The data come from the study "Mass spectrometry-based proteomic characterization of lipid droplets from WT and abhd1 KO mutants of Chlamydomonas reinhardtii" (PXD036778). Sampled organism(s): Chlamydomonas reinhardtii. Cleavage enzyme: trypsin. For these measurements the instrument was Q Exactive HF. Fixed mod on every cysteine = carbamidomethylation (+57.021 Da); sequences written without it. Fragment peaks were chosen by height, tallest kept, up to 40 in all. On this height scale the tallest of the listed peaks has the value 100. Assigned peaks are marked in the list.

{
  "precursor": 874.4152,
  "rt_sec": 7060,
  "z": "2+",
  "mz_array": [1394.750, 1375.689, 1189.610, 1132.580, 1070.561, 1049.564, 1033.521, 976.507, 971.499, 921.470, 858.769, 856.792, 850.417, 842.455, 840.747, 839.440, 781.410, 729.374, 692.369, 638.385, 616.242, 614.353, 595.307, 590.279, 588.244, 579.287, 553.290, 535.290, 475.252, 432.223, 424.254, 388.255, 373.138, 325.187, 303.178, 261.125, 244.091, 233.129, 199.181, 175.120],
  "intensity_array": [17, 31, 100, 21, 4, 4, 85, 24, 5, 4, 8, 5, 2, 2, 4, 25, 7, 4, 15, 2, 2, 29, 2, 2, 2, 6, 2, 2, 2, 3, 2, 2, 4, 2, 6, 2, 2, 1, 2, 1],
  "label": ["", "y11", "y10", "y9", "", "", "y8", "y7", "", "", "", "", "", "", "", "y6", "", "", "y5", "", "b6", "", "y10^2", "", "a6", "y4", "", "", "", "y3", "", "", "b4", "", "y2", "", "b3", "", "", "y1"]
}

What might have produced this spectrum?
GGEEWGVGHFLFEQR
Estimated confidence: very high, 99%
Other possibilities: nothing close

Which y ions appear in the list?
y1, y2, y3, y4, y5, y6, y7, y8, y9, y10 and y11.